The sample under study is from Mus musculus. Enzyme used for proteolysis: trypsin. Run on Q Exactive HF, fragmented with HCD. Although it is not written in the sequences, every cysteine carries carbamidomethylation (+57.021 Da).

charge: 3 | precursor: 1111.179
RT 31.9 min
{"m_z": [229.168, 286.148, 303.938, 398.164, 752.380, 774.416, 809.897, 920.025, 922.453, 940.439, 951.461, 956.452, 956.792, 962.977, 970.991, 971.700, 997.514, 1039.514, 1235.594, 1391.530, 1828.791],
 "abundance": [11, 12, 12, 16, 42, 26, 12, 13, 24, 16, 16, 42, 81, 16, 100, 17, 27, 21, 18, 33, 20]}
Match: SDFDPGQDTYQHPPKDSSGQRVDVSPTSQR
ID confidence: 60%
Other possibilities: none found
Peaks accounted for: 286.148 [y2-NH3]; 398.164 [int DPGQ]; 752.380 [y14++]; 774.416 [y7]; 809.897 [y15++]; 922.453 [y17++]; 970.991 [y18++]; 1039.514 [y19++]; 1235.594 [y22++]; 1391.530 [b12]; 1828.791 [b16]